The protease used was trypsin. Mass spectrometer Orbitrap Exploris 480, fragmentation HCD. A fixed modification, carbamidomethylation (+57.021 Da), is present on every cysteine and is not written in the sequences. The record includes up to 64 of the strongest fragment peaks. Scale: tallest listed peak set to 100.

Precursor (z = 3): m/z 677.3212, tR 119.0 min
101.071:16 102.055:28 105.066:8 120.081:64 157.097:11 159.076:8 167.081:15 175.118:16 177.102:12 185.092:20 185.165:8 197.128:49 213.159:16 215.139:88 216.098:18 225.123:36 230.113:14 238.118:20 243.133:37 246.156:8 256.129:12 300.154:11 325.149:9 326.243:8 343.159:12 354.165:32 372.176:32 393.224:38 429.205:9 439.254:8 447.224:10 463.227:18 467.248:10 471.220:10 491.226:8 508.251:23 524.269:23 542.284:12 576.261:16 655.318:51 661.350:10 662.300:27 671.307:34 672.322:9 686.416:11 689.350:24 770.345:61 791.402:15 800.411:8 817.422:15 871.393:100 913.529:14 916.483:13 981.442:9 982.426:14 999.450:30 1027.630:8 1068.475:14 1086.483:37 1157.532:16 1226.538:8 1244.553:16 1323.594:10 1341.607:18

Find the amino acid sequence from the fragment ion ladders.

The precursor ion (m/z 677.3212, charge 3+) has a neutral mass of 2028.942 Da.

The y ions, taken from the C-terminus, build up from water plus a proton (19.018):
y1 175.118: +156.100 = R
y2 246.156: +71.038 = A
y3 393.224: +147.068 = F
y4 508.251: +115.027 = D
y5 655.318: +147.067 = F
y6 770.345: +115.027 = D
y7 871.393: +101.048 = T
y8 999.450: +128.057 = Q
y9 1086.483: +87.033 = S
y11 1244.553: +158.070 = a gap, perhaps A + S, or G + T
y12 1341.607: +97.054 = P
Final y -> MH+: 688.34 = a gap, left open

We read the b series from the N-terminus, starting from a proton (1.007):
b2 243.133: +242.126 = a gap, perhaps E + L/I, or K + N
b3 372.176: +129.043 = E
b5 542.284: +170.108 = a gap, perhaps A + V, or G + L/I
b6 689.350: +147.066 = F

That gives [242.126]E[170.108]FP[158.070]SQTDFDFAR; these steps do not settle the rest.

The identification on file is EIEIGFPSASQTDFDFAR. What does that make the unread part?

Gap 242.126 -> EI (242.127)
Gap 170.108 -> IG (170.106)
Gap 158.070 -> SA (158.069)
Whole peptide: calculated 2028.943 Da, measured 2028.942.

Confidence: 0.99
Fragment ions: 101.071 = imm. Q, 102.055 = a1, 120.081 = imm. F, 157.097 = int PS-CO, 159.076 = int SA, 167.081 = int PS-H2O, 175.118 = y1, 185.092 = int PS, 215.139 = a2, 216.098 = int SQ, 225.123 = b2-H2O, 230.113 = int QT, 238.118 = int PSA-H2O, 243.133 = b2, 246.156 = y2, 256.129 = int PSA, 300.154 = int EIG, 343.159 = int PSAS, 354.165 = b3-H2O, 372.176 = b3, 393.224 = y3, 447.224 = int EIGF, 467.248 = b4-H2O, 471.220 = int PSASQ, 491.226 = y4-NH3, 508.251 = y4, 524.269 = b5-H2O, 542.284 = b5, 655.318 = y5, 661.350 = a6, 662.300 = y12-H2O^2, 671.307 = y12^2, 689.350 = b6, 770.345 = y6, 871.393 = y7, 981.442 = y8-H2O, 982.426 = y8-NH3, 999.450 = y8, 1068.475 = y9-H2O, 1086.483 = y9, 1226.538 = y11-H2O, 1244.553 = y11, 1323.594 = y12-H2O, 1341.607 = y12